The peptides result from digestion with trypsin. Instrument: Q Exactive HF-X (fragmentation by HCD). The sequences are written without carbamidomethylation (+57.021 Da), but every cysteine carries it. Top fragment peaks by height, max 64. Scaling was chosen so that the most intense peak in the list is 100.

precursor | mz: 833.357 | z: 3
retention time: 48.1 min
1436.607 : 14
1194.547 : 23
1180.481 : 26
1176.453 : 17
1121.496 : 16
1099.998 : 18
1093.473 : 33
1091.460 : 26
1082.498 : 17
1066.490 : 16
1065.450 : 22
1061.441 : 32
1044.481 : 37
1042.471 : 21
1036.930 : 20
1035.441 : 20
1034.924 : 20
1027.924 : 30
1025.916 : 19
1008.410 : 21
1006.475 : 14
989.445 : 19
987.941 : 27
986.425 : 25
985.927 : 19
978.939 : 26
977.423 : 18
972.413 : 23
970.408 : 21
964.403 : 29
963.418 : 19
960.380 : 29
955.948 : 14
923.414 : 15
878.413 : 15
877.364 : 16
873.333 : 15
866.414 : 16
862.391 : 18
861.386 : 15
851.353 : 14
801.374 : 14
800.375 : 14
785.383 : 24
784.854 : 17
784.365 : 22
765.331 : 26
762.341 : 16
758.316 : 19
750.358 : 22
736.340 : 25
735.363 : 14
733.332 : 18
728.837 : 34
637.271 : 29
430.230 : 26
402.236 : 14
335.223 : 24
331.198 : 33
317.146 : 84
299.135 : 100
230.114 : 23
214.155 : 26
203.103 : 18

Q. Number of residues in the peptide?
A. A total of 22 residues.

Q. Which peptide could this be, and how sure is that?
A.
1) STQIENQHQGAQDTSDLM(ox)S(ph)PSK, 95%

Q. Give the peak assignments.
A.
331.198  y3
758.316  y6
873.333  y7
960.380  y8
1176.453  y10
970.408  y17++
1034.924  y18++
1091.460  y19++
317.146  b3
430.230  b4
801.374  b7
1066.490  b9
1194.547  b11
862.391  y8-H3PO4
985.927  y18-H3PO4++
1025.916  y18-H2O++
1042.471  y19-H3PO4++
299.135  b3-H2O
1035.441  b19-H3PO4++
402.236  a4
986.425  y18-H3PO4++ isotope